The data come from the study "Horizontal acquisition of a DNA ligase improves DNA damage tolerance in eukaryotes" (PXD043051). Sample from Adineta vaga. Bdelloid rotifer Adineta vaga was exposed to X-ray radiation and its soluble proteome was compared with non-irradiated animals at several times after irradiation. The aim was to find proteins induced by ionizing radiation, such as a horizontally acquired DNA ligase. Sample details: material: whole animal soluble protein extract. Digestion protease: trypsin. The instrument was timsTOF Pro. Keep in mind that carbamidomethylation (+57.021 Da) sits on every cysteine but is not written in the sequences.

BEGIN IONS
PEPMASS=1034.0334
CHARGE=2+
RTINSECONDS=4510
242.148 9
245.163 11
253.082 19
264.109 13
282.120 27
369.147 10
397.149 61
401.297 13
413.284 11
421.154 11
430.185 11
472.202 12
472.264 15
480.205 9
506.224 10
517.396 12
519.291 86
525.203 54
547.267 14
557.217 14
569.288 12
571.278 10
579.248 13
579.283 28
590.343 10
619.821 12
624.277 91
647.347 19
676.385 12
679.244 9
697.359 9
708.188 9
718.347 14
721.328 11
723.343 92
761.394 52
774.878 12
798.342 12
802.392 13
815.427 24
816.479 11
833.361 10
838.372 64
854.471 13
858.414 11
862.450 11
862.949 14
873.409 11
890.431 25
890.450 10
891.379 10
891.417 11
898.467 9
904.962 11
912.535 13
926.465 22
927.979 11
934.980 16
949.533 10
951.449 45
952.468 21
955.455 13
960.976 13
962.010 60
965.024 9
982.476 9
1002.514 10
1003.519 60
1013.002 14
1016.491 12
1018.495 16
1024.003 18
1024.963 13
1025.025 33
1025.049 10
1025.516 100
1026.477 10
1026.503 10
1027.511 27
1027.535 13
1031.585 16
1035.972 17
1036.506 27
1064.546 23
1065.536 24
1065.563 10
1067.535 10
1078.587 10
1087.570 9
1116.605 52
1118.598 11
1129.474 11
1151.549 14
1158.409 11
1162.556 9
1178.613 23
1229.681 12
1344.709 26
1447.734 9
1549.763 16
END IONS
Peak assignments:
b3-18: 264.11
b3: 282.12
b4: 397.15
y5: 519.29
b5: 525.20
b6: 624.28
y7: 647.35
b7: 723.34
y8: 761.39
b15^2+: 774.88
b8: 838.37
y9-17: 873.41
y9: 890.43
b9: 951.45
b19-17^2+: 952.47
b19^2+: 960.98
y18^2+: 962.01
y10: 1003.52
p-18^2+: 1025.03
p-17^2+: 1025.52
b10: 1064.55
y11: 1116.61
y12: 1229.68
y13: 1344.71
First choice: SGHDQVVDILLENGAPFGAK, 50% or SGHDQVVDLLLENGAPFGAK, 50%
Measured neutral mass: 2066.052 Da